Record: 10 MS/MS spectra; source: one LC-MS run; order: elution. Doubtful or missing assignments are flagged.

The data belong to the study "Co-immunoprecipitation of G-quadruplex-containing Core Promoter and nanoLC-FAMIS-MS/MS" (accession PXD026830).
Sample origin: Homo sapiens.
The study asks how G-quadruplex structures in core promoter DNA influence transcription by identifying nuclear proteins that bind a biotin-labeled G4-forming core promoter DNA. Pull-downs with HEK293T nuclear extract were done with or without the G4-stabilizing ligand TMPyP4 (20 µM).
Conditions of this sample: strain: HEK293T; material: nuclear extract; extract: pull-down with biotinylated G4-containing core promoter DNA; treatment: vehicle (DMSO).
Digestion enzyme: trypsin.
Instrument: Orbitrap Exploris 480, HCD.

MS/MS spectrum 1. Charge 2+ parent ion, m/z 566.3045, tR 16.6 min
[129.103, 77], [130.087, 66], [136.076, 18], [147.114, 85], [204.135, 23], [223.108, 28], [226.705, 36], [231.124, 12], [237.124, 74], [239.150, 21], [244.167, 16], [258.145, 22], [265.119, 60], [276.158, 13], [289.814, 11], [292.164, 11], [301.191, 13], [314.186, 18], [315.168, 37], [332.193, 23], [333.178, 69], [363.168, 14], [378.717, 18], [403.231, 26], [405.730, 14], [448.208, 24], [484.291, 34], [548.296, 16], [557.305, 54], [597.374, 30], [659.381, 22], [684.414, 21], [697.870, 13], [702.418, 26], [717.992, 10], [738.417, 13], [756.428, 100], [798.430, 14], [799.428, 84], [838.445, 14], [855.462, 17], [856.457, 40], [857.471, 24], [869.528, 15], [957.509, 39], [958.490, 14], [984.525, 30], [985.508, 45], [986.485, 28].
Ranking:
- KEKMGQPQGK as its M+1 isotope, possible
- KEKMGPQQGK as its M+1 isotope, unlikely
The order of two neighbouring residues is in doubt.
Fragment annotation (best match): 147.114: y1+ +K; 204.135: y2+ +G; 332.193: y3+ +Q; 557.305: y5+ +QP; 258.145: b2+ +KE; 799.428: b7+; 129.103: y1-H2O+; 130.087: y1-NH3+; 315.168: y3-NH3+

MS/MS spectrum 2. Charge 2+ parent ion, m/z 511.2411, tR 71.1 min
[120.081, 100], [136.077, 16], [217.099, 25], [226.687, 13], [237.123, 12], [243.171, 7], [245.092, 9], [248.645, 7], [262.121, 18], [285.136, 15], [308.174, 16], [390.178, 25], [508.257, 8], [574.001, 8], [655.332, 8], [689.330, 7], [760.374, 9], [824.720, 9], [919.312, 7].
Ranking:
- FNAEGIHFS, likely
Fragment annotation: 390.178: y3+ +HFS; 689.330: y6+ +EGI; 760.374: y7+ +A; 262.121: b2+ +FN; 245.092: b2-NH3+; 285.136: int(HF); 308.174: int(GIH); 120.081: Imm-F

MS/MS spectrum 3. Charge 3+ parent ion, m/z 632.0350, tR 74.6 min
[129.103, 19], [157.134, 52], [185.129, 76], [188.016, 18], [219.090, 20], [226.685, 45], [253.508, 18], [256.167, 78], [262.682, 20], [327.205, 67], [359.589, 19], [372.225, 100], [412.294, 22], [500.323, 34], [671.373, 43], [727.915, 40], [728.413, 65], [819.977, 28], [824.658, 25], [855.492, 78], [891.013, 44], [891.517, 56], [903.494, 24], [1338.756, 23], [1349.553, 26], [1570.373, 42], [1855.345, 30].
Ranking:
- LAAAILGGVDQIHIKPGAK, carrying a sodium ion in place of a proton (+21.982 Da) at an undetermined site, probable
Protein match: rRNA 2'-O-methyltransferase fibrillarin (FBL, P22087) | Position in protein: 144-162
Fragment annotation: 372.225: y4+; 500.323: y5+ +K; 671.373: y13++; 727.915: y14++ +L; 819.977: y16++ +AI; 855.492: y17++ +A; 891.013: y18++ +A; 185.129: b2+ +LA; 256.167: b3+ +A; 327.205: b4+ +A; 903.494: b10+; 129.103: y1-H2O+; 157.134: a2+; 728.413: y14++ M+1; 891.517: y18++ M+1

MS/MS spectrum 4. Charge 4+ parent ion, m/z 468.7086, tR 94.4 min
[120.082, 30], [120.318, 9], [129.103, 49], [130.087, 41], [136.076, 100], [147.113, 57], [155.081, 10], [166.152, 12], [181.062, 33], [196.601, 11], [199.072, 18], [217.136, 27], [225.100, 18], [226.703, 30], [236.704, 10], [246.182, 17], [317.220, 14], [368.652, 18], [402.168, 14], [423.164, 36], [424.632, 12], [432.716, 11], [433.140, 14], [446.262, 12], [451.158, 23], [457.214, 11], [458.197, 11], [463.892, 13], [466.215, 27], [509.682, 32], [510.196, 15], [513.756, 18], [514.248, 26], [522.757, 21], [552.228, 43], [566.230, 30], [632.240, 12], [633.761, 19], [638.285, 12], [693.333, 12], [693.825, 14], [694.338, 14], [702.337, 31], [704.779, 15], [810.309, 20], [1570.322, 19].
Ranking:
- EDSHPFDLGLYNEAVK + a calcium ion in place of two protons (+37.947 Da) (site open), probable
Protein match: Replication protein A 14 kDa subunit (RPA3, P35244) | Position in protein: 89-104
Fragment annotation: 147.113: y1+ +K; 246.182: y2+ +V; 317.220: y3+ +A; 466.215: y8++; 522.757: y9++ +L; 702.337: y12++ +PFD; 514.248: y13+++ +H; 566.230: b5+; 129.103: y1-H2O+; 130.087: y1-NH3+; 457.214: y8-H2O++; 513.756: y9-H2O++; 693.333: y12-H2O++; 693.825: y12-NH3++; 451.158: b4-H2O+; 810.309: b7-H2O+; 225.100: int(SH); 120.082: Imm-F; 136.076: Imm-Y

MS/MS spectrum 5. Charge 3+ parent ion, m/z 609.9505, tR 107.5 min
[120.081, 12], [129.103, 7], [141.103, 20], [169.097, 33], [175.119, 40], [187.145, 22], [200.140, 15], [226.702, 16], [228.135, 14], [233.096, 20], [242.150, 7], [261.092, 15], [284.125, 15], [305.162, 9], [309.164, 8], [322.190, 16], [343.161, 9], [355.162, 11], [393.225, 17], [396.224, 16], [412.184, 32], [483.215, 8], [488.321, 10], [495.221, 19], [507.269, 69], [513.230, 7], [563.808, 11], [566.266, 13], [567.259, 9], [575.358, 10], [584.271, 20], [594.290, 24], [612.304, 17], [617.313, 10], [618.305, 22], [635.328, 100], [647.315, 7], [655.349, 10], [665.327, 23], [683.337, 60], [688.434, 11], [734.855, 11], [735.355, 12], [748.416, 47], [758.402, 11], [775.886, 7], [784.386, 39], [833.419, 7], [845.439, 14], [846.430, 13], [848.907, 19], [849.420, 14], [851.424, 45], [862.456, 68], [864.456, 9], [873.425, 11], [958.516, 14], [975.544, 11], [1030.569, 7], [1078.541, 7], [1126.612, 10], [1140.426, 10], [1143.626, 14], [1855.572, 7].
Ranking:
- MEVQEQEEDISSLIR and a sodium ion in place of a proton (+21.982 Da), position not fixed by the fragments, probable
Protein match: DNA-dependent protein kinase catalytic subunit (PRKDC, P78527) | Position in protein: 3218-3232
Fragment annotation: 175.119: y1+ +R; 488.321: y4+ +SLI; 575.358: y5+ +S; 688.434: y6+ +I; 734.855: y12++; 784.386: y13++ +V; 848.907: y14++ +E; 261.092: b2+ +ME; 1140.426: b9+; 233.096: a2+; 735.355: y12++ M+1

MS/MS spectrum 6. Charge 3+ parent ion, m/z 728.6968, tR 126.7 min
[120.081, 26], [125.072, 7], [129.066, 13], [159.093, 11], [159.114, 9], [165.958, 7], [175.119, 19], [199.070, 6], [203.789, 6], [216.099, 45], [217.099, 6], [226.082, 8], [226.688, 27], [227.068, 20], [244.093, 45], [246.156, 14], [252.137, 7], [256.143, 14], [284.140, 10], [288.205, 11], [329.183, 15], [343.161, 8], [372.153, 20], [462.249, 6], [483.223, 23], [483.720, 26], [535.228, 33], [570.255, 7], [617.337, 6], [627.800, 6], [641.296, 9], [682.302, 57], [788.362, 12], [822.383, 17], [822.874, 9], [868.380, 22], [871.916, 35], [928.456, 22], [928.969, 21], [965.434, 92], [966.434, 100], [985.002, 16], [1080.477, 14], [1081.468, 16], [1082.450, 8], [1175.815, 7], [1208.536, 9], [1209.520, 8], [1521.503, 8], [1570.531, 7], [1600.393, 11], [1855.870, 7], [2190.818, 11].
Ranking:
- TNLIVNYLPQNMTQDELR with a sodium ion in place of a proton (+21.982 Da); the site is not settled, possible
Fragment annotation: 175.119: y1+ +R; 288.205: y2+ +L; 682.302: y5+ +QD[+21.9819]E; 822.383: y13++; 871.916: y14++ +V; 1855.870: y15+ +I; 928.456: y15++; 985.002: y16++ +L; 216.099: b2+ +TN; 329.183: b3+ +L; 199.070: b2-NH3+

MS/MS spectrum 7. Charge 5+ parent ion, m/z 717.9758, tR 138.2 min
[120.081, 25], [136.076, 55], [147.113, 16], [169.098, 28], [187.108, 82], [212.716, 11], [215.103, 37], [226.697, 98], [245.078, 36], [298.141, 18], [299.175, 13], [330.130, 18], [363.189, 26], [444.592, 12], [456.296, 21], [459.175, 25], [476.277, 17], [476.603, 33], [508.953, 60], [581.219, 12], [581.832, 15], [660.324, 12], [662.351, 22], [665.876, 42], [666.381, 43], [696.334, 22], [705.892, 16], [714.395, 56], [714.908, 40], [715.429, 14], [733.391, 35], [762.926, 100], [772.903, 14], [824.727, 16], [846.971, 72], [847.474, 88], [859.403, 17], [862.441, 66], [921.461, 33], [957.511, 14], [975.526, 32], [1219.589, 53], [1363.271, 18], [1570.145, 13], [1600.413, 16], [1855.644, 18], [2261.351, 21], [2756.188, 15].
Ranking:
- LGFSSMALGGIPAEAAAQGYPAPPPAPAWPSRPVPR as its M+1 isotope, possible
Fragment annotation: 581.832: y10++; 665.876: y12++ +PA; 714.395: y13++ +P; 476.603: y13+++; 762.926: y14++ +P; 508.953: y14+++; 846.971: y16++ +PA; 921.461: b10+; 705.892: y13-NH3++; 298.141: int(PAE); 120.081: Imm-F; 136.076: Imm-Y; 666.381: y12++ M+1; 847.474: y16++ M+1

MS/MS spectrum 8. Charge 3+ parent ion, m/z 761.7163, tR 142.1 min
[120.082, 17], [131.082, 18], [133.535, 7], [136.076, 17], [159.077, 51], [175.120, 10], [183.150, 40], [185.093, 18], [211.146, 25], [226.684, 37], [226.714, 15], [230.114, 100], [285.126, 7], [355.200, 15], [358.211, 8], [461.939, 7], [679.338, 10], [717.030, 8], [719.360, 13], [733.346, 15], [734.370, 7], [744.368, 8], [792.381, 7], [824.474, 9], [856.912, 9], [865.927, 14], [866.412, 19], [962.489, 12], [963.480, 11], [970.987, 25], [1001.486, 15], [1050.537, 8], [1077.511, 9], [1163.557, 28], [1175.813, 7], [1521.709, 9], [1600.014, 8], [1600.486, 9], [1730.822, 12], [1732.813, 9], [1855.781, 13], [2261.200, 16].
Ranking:
- SAALPIFSSFVSNWD[+57.0215]EATKR, unlikely
- SAALPIFSSFVSNWDEATK[+57.0215]R, unlikely
- SAALPIFSSFVSNWDE[+57.0215]ATKR, unlikely
Positional isomers that this scan does not fully resolve.
Fragment annotation (best match): 175.120: y1+ +R; 1163.557: y9+; 792.381: y13++; 1730.822: y14+ +F; 865.927: y14++; 970.987: y16++ +PI; 159.077: b2+ +SA; 230.114: b3+ +A; 856.912: y14-H2O++; 131.082: a2+; 183.150: int(LP-CO); 211.146: int(LP); 120.082: Imm-F

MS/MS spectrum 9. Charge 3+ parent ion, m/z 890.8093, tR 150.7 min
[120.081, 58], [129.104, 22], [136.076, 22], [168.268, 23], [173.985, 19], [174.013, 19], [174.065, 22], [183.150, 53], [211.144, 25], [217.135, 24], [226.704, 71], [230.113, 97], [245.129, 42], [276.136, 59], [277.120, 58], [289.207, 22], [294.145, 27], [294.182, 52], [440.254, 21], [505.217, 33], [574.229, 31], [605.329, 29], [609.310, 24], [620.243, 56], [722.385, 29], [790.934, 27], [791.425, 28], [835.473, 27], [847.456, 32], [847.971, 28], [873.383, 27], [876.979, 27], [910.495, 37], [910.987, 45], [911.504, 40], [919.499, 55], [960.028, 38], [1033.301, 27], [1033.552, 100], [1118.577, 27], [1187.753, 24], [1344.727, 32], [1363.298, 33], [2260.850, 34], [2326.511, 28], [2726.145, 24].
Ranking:
- TQLEHILLRPDTYIGSVEPLTQF, probable
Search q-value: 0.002 | Protein match: DNA topoisomerase 2-beta (TOP2B, Q02880) | Position in protein: 59-81
Fragment annotation: 294.145: y2+ +QF; 605.329: y5+ +PLT; 230.113: b2+ +TQ; 609.310: b5+ +LEH; 722.385: b6+ +I; 835.473: b7+ +L; 790.934: b13++; 847.456: b14++ +I; 919.499: b16++ +GS; 1033.552: b18++ +VE; 276.136: y2-H2O+; 277.120: y2-NH3+; 910.495: b16-H2O++; 910.987: b16-NH3++; 960.028: b17-H2O++; 183.150: int(PL-CO); 211.144: int(PL); 440.254: int(PLTQ); 120.081: Imm-F; 136.076: Imm-Y

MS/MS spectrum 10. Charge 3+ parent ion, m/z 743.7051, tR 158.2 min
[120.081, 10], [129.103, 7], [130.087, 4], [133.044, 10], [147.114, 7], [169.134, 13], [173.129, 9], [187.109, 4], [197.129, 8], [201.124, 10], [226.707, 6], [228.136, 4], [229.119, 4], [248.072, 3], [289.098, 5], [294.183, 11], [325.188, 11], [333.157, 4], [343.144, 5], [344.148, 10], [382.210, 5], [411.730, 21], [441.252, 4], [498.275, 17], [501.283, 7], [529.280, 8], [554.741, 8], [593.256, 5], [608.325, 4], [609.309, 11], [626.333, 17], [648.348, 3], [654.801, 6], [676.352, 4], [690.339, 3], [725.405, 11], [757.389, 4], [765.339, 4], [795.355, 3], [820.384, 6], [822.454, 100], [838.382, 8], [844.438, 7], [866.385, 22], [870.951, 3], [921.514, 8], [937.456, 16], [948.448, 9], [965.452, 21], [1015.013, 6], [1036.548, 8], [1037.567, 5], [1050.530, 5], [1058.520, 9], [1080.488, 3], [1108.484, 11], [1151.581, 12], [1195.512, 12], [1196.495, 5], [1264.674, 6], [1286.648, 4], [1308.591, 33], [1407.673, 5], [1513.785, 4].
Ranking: no confident match